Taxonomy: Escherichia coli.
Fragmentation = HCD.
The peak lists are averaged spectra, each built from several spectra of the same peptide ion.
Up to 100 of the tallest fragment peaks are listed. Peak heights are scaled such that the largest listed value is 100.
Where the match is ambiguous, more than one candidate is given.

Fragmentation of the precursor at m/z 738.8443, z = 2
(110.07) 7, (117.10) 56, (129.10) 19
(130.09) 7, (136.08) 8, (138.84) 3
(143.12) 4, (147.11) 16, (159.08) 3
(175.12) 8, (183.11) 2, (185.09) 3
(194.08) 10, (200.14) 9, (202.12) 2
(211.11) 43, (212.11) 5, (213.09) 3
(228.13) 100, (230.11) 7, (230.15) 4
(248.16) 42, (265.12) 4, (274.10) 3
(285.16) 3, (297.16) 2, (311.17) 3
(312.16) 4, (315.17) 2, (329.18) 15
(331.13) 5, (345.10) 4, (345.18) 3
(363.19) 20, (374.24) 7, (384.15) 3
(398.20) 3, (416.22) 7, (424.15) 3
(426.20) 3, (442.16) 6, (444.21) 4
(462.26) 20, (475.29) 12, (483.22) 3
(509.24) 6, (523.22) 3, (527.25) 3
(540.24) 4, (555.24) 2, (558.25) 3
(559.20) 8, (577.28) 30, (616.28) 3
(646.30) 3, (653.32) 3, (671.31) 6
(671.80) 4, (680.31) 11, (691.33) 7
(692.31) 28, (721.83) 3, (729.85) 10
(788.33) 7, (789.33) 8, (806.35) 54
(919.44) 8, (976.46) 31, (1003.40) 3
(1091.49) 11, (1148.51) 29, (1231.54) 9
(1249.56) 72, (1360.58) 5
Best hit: VQTGDGINN[Deamidated]DVDTK (80%); or VQTGDGIN[Deamidated]NDVDTK (20%)
Protein: Uncharacterized protein YbgS (ybgS, P0AAV6)
Protein's organism: Escherichia coli
Fragment annotation (best match): 228.13 b2, 1249.56 y12, 806.35 y7, 211.11 b2-17, 248.16 y2, 976.46 y9, 577.28 y5, 1148.51 y11, 692.31 y6, 462.26 y4, 363.19 y3, 129.10 y1-18, 147.11 y1, 329.18 b3, 1091.49 y10, 680.31 y13-18^2, 1231.54 y12-18, 200.14 a2, 919.44 y8, 789.33 y7-17, 230.11 int. QT, 130.09 y1-17, 1360.58 y13-17, 331.13 int. TGDG, 212.11 int. QT-18, 540.24 b6-18, 312.16 b3-17, 230.15 y2-18, 345.10 int. NN[Deamidated]D, 558.25 b6, 274.10 int. TGD, 159.08 int. TG, 616.28 y12-18^2, 653.32 b7-18, 285.16 int. GIN, 483.22 b5-18, 345.18 y3-18, 311.17 b3-18, 202.12 int. QT-28